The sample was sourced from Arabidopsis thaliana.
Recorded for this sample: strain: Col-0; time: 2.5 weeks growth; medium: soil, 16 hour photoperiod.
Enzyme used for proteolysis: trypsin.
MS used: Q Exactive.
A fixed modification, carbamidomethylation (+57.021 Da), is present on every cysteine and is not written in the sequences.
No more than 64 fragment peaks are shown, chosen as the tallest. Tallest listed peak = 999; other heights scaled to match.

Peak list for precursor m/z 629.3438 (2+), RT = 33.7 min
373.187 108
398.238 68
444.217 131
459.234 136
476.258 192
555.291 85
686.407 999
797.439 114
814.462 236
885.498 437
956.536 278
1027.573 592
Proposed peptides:
#1 MVAAAQPIPGFR [firm]
Mods: none | Formula: C57H92N16O14S | Precursor mass error: +2.5 ppm | Matched intensity: 83% | Backbone bonds with an ion: 5 of 11 | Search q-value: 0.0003 | Order not shown by the fragments: M1-V2, P7-R12
Ions assigned:
ion	m/z
y_6	686.407
y_10	1027.573
y_8	885.498
y_9	956.536
y_7	814.462
y_4-NH3	459.234
y_7-NH3	797.439